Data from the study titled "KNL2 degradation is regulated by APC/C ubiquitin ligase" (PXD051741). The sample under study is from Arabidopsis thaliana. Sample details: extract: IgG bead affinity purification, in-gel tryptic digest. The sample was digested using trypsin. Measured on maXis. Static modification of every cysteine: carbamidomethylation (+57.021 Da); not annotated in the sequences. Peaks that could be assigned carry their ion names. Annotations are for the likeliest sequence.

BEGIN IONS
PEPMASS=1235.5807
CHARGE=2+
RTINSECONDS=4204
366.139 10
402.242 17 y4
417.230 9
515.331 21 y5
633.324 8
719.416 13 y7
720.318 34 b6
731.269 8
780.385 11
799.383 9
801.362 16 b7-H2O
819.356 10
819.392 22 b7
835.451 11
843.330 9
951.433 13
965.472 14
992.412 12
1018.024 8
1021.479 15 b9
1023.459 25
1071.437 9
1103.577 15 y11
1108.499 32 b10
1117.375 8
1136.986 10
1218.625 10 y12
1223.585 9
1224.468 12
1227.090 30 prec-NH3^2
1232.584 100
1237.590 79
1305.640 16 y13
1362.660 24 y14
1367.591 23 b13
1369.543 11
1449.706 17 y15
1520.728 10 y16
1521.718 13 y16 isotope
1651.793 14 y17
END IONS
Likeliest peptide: TDFQDIVMASGSDPTADGFIGGIR (high)
Modifications: none
Elemental formula: C106H164N28O38S
Bonds covered: 11 of 23
Precursor neutral mass: 2469.147 Da
Residues whose order the peaks leave open: T1-I6, P14-D17, G18-F19, G21-R24